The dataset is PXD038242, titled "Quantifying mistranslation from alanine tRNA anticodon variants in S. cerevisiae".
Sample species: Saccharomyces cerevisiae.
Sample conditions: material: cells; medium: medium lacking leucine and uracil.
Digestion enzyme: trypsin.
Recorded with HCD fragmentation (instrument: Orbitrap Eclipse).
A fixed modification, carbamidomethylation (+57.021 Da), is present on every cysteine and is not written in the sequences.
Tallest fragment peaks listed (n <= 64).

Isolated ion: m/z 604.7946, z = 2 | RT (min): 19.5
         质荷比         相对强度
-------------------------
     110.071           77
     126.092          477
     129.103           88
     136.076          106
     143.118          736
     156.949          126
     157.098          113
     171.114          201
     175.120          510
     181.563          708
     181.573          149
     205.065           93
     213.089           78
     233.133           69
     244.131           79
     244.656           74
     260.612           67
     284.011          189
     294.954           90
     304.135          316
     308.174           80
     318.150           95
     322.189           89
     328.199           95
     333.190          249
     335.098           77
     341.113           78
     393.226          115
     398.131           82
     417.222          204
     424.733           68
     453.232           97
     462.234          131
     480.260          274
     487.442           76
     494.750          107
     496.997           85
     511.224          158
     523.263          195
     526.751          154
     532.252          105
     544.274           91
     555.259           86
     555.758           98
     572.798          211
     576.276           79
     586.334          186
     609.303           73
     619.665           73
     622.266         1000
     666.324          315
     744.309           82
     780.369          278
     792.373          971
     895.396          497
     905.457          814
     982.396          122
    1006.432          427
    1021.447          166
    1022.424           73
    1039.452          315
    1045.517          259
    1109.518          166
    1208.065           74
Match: VGM(ox)LK(ac)CESAR (0.99)
Theoretical neutral mass: 1207.5689 Da
Precursor error: +4.7 ppm
Cleavages seen: 8 of 9
Organism: Saccharomyces cerevisiae
Stretches of unproven order: S8-A9
What each peak is: imm(K(ac)-NH3) (126.092) | a2 (129.103) | imm(K(ac)) (143.118) | b2 (157.098) | y1 (175.120) | b3 (304.135) | internal GM(ox)L (318.150) | y3 (333.190) | b4 (417.222) | y7²⁺ (453.232) | y4 (462.234) | y8-CH4SO²⁺ (494.750) | y9-CH4SO²⁺ (523.263) | y8²⁺ (526.751) | y9²⁺ (555.259) | y9²⁺ iso1 (555.758) | prec-CH4SO²⁺ (572.798) | y5 (622.266) | y6 (792.373) | y7 (905.457) | y9-CH4SO (1045.517) | y9 (1109.518)